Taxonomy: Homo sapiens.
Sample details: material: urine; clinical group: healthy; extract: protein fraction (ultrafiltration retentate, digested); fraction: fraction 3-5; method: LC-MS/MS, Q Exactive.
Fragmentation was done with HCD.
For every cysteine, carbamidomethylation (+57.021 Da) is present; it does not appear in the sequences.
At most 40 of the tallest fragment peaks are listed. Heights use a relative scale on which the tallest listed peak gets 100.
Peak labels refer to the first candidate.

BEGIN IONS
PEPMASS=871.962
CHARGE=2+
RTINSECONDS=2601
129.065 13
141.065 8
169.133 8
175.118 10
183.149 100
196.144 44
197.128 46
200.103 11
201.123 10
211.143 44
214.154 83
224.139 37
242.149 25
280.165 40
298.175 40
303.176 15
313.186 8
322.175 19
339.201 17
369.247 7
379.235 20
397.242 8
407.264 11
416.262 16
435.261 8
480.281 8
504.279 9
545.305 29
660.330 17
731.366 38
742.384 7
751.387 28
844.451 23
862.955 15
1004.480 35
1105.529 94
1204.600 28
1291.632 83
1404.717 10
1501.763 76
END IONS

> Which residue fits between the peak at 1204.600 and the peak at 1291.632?
The residue matching the gap of 87.032 is serine (S), residue mass 87.032.

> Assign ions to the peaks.
* 175.12 = y(1)
* 303.18 = y(3)
* 416.26 = y(4)
* 545.31 = y(5)
* 660.33 = y(6)
* 731.37 = y(7)
* 844.45 = y(8)
* 1004.48 = y(9)
* 1105.53 = y(10)
* 1204.60 = y(11)
* 1291.63 = y(12)
* 1404.72 = y(13)
* 1501.76 = y(14)
* 751.39 = y(14)++
* 242.15 = b(2)
* 339.20 = b(3)
* 742.38 = y(14)-H2O++
* 224.14 = b(2)-H2O
* 322.18 = b(3)-NH3
* 435.26 = b(4)-NH3
* 214.15 = a(2)
* 862.96 = precursor-H2O++
* 129.07 = int. GA
* 183.15 = int. LP-CO
* 201.12 = int. IS
* 211.14 = int. LP
* 280.17 = int. PIS-H2O
* 298.18 = int. PIS
* 397.24 = int. PISV

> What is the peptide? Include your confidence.
1. QLPISVTCIADEIGAR [confident, 99%]

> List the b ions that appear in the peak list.
b2 and b3.

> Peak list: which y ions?
y1, y3, y4, y5, y6, y7, y8, y9, y10, y11, y12, y13 and y14.

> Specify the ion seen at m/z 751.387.
The peak at m/z 751.387 is the ion y(14)++, which here means the last 14 residues (PISVTCIADEIGAR), charge 2+.